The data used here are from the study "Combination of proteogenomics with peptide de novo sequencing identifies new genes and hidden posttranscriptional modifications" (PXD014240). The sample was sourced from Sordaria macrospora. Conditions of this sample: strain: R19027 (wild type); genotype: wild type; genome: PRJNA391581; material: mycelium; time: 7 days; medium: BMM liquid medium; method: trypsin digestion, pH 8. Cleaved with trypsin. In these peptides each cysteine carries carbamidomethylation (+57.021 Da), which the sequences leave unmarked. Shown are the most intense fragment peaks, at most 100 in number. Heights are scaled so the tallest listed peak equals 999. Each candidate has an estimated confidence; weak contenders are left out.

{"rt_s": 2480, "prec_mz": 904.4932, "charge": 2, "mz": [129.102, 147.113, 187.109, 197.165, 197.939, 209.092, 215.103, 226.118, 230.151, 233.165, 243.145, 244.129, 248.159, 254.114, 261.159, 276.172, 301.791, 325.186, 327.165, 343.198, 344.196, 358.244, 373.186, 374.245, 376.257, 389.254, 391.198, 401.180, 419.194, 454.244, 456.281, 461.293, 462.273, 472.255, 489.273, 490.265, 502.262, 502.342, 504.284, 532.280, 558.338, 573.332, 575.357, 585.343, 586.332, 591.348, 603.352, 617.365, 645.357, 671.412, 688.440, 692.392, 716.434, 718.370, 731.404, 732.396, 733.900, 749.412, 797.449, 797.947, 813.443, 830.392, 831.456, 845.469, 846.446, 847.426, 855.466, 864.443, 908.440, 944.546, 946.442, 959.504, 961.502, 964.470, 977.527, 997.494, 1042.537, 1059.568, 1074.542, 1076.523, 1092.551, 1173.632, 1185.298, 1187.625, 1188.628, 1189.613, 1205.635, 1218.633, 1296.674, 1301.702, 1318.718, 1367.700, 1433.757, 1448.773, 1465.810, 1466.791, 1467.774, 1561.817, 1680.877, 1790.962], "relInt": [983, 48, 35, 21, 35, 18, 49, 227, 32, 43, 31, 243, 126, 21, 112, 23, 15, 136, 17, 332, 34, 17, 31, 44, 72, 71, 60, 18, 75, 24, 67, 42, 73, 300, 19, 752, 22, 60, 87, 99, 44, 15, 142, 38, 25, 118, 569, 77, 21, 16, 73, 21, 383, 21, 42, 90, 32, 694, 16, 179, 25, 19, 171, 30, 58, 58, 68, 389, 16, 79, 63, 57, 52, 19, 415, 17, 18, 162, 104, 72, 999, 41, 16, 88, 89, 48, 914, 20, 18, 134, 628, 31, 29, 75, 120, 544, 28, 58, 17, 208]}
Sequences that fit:
1) VDKFLIDLDGTTNKTK: almost certain
Calculated monoisotopic mass: 1806.9727 Da
Bond coverage: 13 of 15
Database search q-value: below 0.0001
From protein: Enolase (SMACR_00379, A0A8S8ZQ61)
Protein's organism: Sordaria macrospora
Residues whose order the peaks leave open: V1-D2, T12-N13
What each peak is: y1-18 (129.102); y1 (147.113); a2 (187.109); b2 (215.103); y2-18 (230.151); int. FL-28 (233.165); int. NK (243.145); int. DK (244.129); y2 (248.159); int. FL (261.159); int. KF (276.172); b3-18 (325.186); b3 (343.198); int. TNK (344.196); y3-18 (358.244); int. FLI (374.245); y3 (376.257); int. KFL (389.254); int. DKF (391.198); a4 (462.273); b4-18 (472.255); y9(2+) (489.273); b4 (490.265); int. KFLI (502.342); int. DKFL (504.284); y5-18 (573.332); a5 (575.357); b5-18 (585.343); b5-17 (586.332); y5 (591.348); b5 (603.352); a6 (688.440); y6 (692.392); b6 (716.434); y7-18 (731.404); y7-17 (732.396); y7 (749.412); y14(2+) (797.449); b7-18 (813.443); b7 (831.456); y8-18 (846.446); y8-17 (847.426); y8 (864.443); b8 (944.546); y9-18 (959.504); y9 (977.527); b9-17 (1042.537); b9 (1059.568); y10-18 (1074.542); y10 (1092.551); y11-18 (1187.625); y11-17 (1188.628); y11 (1205.635); y12-17 (1301.702); y12 (1318.718); y13-17 (1448.773); y13 (1465.810)